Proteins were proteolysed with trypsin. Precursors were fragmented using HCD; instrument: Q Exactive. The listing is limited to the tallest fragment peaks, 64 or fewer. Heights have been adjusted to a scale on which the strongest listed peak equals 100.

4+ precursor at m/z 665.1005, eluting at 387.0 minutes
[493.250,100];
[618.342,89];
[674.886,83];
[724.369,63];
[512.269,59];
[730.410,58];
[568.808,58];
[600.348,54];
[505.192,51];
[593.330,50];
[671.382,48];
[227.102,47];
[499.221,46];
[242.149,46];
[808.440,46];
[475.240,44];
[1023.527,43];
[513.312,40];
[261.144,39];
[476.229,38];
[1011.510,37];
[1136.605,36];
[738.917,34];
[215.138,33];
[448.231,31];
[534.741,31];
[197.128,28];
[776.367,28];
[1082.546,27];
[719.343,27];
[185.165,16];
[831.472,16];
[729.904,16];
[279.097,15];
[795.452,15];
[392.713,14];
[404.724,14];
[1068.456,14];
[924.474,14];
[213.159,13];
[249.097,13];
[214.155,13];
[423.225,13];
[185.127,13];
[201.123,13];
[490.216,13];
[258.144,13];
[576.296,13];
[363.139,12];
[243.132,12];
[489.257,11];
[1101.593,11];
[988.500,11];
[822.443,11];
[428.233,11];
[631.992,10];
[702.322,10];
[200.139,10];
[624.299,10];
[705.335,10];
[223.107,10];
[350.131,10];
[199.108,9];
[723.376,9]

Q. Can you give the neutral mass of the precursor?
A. A neutral mass of 2656.373 Da follows from (m/z − 1.00728) × 4.

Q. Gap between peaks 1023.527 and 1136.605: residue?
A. The difference is 113.078, which corresponds to leucine or isoleucine (L/I), residue mass 113.084.

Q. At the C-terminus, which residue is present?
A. Arginine, symbol R.

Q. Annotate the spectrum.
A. y4 at 513.312 | y5 at 600.348 | y6 at 671.382 | y7 at 808.440 | y7(2+) at 404.724 | y9 at 1023.527 | y9(2+) at 512.269 | y10 at 1136.605 | y10(2+) at 568.808 | y11(2+) at 618.342 | y12(2+) at 674.886 | y13(2+) at 738.917 | y14(2+) at 795.452 | b5 at 493.250 | b7 at 719.343 | b9(2+) at 499.221 | b10 at 1068.456 | b10(2+) at 534.741 | y13-18(2+) at 729.904 | y13-17(2+) at 730.410 | b2-17 at 249.097 | b4-17 at 363.139 | b5-18 at 475.240 | b5-17 at 476.229 | b7-17 at 702.322 | b9-18(2+) at 490.216 | int(AL) at 185.127 | int(IV-28) at 185.165 | int(PE-28) at 199.108 | int(LS) at 201.123 | int(IV) at 213.159 | int(LQ-28) at 214.155 | int(PE) at 227.102 | int(LQ) at 242.149 | int(YD) at 279.097 | int(YDA) at 350.131 | int(PEYD) at 505.192

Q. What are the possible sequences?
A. QHGGIPEYDALQIVLSQHASPQLR
Conf.: firm, 99%

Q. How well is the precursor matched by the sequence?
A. The m/z should be 665.1003 in theory, so the error is +0.3 ppm.

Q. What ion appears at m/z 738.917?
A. The peak at m/z 738.917 is y13(2+): the last 13 residues (QIVLSQHASPQLR), charge 2+.

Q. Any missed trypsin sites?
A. It has none.